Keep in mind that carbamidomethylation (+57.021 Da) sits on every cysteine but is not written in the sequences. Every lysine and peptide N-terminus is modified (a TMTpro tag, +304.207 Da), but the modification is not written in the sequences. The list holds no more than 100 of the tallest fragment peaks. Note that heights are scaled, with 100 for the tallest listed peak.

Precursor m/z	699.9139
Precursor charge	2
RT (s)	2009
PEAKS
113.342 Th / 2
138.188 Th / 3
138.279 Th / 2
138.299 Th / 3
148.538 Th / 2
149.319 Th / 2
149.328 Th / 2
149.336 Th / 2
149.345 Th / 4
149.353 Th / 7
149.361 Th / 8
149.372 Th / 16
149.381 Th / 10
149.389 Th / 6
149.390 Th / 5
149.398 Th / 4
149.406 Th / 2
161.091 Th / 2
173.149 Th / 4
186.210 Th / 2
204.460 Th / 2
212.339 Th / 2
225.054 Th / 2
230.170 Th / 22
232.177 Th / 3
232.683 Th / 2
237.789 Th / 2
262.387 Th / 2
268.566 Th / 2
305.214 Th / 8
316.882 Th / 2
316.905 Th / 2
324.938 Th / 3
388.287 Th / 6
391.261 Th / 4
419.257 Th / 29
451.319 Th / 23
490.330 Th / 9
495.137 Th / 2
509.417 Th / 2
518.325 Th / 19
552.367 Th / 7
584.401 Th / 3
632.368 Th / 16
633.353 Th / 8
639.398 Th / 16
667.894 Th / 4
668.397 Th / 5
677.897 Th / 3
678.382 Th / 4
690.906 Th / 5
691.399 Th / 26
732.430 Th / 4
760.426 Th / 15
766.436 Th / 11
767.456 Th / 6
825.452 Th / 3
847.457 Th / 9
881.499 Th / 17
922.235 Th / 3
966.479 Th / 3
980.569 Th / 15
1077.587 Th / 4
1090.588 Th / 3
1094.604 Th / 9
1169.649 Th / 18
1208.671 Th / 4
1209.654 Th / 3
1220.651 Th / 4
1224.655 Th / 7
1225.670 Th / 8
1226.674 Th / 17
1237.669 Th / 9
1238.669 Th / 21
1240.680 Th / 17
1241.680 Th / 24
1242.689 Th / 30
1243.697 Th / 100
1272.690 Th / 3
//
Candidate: NVNQSTK (almost certain)
Molecular formula: C47[13C]14H105N13[15N]4O19 | Error: +0.6 ppm | Matched intensity: 33% | Bond coverage: 6 of 6 | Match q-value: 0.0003 | Precursor neutral mass: 1397.813 Da | Order not fixed by the main ion series: none
Peak assignments: 451.319 [y1]; 552.367 [y2]; 639.398 [y3]; 767.456 [y4]; 881.499 [y5]; 980.569 [y6]; 419.257 [b1]; 518.325 [b2]; 632.368 [b3]; 760.426 [b4]; 847.457 [b5]; 391.261 [a1]; 490.330 [a2]; 732.430 [a4]; 690.906 [precursor-H2O^2+]; 691.399 [precursor-NH3^2+]; 305.214 [tag ion]

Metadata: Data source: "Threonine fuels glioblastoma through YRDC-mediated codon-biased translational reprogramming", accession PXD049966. Sample source (organism): Homo sapiens. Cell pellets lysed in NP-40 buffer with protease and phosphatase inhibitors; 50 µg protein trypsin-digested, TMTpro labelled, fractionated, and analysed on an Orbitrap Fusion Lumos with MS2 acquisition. Recorded for this sample: strain: GSC456; material: glioblastoma stem cells; health: glioblastoma; fraction: 04. Digestion of the proteins employed trypsin. Fragmentation: HCD; instrument: Orbitrap Fusion Lumos.